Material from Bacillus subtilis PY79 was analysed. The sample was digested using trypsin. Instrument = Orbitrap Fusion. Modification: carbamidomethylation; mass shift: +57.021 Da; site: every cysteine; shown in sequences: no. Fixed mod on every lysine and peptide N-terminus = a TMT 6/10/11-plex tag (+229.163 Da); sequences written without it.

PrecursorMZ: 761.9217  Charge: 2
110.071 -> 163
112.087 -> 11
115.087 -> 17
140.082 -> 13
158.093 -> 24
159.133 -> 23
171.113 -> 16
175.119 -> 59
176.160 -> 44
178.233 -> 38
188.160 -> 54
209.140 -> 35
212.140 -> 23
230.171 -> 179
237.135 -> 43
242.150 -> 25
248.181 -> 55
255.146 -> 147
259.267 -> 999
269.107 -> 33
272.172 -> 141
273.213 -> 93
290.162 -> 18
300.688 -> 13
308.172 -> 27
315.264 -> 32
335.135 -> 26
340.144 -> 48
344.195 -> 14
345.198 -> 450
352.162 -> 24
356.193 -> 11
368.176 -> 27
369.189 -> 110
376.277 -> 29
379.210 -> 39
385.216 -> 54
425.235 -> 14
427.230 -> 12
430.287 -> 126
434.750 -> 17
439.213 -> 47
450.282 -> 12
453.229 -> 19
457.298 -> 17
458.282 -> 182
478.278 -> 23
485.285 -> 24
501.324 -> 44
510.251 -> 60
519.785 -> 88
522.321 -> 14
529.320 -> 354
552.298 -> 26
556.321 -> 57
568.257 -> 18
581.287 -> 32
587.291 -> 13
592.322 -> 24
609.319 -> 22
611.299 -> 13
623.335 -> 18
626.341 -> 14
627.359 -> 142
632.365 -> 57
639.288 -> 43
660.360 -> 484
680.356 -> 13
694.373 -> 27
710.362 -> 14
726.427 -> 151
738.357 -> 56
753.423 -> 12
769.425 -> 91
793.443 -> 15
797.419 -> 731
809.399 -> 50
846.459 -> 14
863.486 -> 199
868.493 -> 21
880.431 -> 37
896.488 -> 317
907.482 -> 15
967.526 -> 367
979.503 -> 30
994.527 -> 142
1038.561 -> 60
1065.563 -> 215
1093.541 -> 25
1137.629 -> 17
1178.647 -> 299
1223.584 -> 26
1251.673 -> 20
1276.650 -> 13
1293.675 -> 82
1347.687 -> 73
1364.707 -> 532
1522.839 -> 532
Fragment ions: 175.119 y1 +R | 272.172 y2 +P | 485.285 y4 +VN | 556.321 y5 +A | 627.359 y6 +A | 726.427 y7 +V | 863.486 y8 +H | 994.527 y9 +M | 1065.563 y10 +A | 1178.647 y11 +I | 345.198 b1 +D | 458.282 b2 +I | 529.320 b3 +A | 660.360 b4 +M | 797.419 b5 +H | 896.488 b6 +V | 967.526 b7 +A | 1038.561 b8 +A | 519.785 b8++ | 1137.629 b9 +V | 1251.673 b10 +N | 626.341 b10++ | 158.093 y1-NH3 | 255.146 y2-NH3 | 369.189 y3-NH3 | 846.459 y8-NH3 | 430.287 a2 | 501.324 a3 | 632.365 a4 | 769.425 a5 | 868.493 a6 | 1522.839 parent | 171.113 internal-VA | 209.140 internal-HV-CO | 237.135 internal-HV | 242.150 internal-VAA | 269.107 internal-MH | 308.172 internal-HVA | 340.144 internal-AMH | 356.193 internal-AAVN | 368.176 internal-MHV | 379.210 internal-HVAA | 439.213 internal-AMHV | 453.229 internal-IAMH | 110.071 imm H | 112.087 imm R-NH3 | 230.171 cleaved tag
Peptide call: DIAMHVAAVNPR (prob. 99%)
Mods: only the fixed ones
Monoisotopic mass: 1521.8289 Da
Cleavages seen: 11 of 11
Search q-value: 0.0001
Observed mass: 1521.829 Da